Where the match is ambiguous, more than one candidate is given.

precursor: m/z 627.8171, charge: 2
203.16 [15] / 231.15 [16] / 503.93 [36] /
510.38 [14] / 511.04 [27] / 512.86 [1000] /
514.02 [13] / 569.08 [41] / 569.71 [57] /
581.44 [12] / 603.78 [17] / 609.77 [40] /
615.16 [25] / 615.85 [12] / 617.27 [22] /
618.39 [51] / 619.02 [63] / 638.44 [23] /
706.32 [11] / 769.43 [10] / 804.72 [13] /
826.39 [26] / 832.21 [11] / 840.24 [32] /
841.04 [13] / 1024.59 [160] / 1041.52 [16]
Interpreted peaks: 510.38 y4; 581.44 y5; 638.44 y6; 826.39 y8; 1024.59 y10; 512.86 y10 2+; 231.15 b2; 617.27 b6; 503.93 y10-H2O 2+; 203.16 a2; 619.02 precursor-H2O 2+
Top candidate: MVPTGMGASLER(+6) 99%
Calculated mass: 1253.6204 Da
Mass error: -0.6 ppm
Bond coverage: 5 of 11
Protein match: Heterogeneous nuclear ribonucleoprotein M (Hnrnpm, Q9D0E1)
Residues: 531-542
Taxon: Mus musculus
Measured neutral mass: 1253.620 Da
Stretches of unproven order: M1-V2, P3-T4, G5-M6, S9-R12

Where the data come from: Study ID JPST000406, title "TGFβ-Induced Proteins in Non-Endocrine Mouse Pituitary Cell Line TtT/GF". The sample derives from Mus musculus. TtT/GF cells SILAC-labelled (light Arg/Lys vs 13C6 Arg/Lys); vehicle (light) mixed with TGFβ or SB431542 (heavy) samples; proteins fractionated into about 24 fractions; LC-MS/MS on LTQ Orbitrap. Conditions of this sample: strain: TtT/GF; material: cultured cells; silac mix: vehicle (light) and SB431542 TGFβ receptor I inhibitor (heavy); fraction: fraction 10. Protease: trypsin. The mass spectrometer was LTQ Orbitrap. Fragments were measured at unit resolution, so match them within 0.5 m/z.